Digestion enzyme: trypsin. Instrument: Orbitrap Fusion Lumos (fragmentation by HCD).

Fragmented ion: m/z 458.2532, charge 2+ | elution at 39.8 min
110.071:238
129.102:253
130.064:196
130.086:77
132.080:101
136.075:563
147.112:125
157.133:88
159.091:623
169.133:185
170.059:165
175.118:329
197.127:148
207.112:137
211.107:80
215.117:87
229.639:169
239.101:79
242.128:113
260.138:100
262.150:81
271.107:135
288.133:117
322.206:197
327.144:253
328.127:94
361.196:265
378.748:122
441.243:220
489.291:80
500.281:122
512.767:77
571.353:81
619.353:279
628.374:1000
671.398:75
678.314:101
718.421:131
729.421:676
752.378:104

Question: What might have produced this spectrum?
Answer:
#1 WTGIPVSR - very strong

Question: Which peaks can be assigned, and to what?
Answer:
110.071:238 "n/a"
129.102:253 "n/a"
130.064:196 "n/a"
130.086:77 "n/a"
132.080:101 "n/a"
136.075:563 "n/a"
147.112:125 "n/a"
157.133:88 "n/a"
159.091:623 "imm. W"
169.133:185 "int(PV-28)"
170.059:165 "n/a"
175.118:329 "y1"
197.127:148 "int(PV)"
207.112:137 "n/a"
211.107:80 "n/a"
215.117:87 "n/a"
229.639:169 "y4^2"
239.101:79 "n/a"
242.128:113 "n/a"
260.138:100 "a2"
262.150:81 "y2"
271.107:135 "n/a"
288.133:117 "b2"
322.206:197 "n/a"
327.144:253 "b3-18"
328.127:94 "n/a"
361.196:265 "n/a"
378.748:122 "n/a"
441.243:220 "y4-17"
489.291:80 "n/a"
500.281:122 "n/a"
512.767:77 "n/a"
571.353:81 "y5"
619.353:279 "n/a"
628.374:1000 "y6"
671.398:75 "n/a"
678.314:101 "n/a"
718.421:131 "n/a"
729.421:676 "y7"
752.378:104 "n/a"

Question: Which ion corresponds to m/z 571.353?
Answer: The signal at m/z 571.353 is annotated y5: the last 5 residues (IPVSR), charge 1+.

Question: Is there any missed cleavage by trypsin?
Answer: No.

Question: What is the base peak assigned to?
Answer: The ion y6 accounts for m/z 628.374: the last 6 residues (GIPVSR), charge 1+.

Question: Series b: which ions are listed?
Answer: b2.